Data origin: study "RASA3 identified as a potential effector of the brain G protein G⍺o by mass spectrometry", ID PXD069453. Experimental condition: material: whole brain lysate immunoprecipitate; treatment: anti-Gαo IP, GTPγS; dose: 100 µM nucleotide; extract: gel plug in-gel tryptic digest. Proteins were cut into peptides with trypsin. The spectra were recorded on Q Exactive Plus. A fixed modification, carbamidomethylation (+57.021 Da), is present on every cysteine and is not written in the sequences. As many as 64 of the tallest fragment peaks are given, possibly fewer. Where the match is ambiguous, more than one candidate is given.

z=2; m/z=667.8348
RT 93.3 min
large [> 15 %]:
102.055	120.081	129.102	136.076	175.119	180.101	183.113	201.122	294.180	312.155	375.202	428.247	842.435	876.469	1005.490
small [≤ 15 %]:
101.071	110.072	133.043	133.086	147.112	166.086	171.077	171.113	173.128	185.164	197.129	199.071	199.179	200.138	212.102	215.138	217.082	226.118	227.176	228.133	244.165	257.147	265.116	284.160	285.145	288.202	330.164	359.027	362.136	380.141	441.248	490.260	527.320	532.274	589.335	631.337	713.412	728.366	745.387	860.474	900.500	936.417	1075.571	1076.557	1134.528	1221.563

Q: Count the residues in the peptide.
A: Residues: 11.

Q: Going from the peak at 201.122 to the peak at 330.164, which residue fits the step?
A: Difference 129.042, in line with glutamate (E) (residue mass 129.043).

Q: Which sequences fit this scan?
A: LSEYPNVDELR
Probability: 99%
Competing matches: none in contention

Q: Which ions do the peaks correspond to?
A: {"imm(E)": 102.055, "imm(Y)": 136.076, "a2+": 173.128, "y1+": 175.119, "b2-H2O+": 183.113, "internal SE-H2O": 199.071, "b2+": 201.122, "internal PN": 212.102, "internal SE": 217.082, "y2+": 288.202, "b3-H2O+": 312.155, "b3+": 330.164, "internal SEY-H2O": 362.136, "internal SEY": 380.141, "y4+": 532.274, "y5+": 631.337, "y6-NH3+": 728.366, "y6+": 745.387, "y7+": 842.435, "y8+": 1005.490, "y9+": 1134.528, "y10+": 1221.563}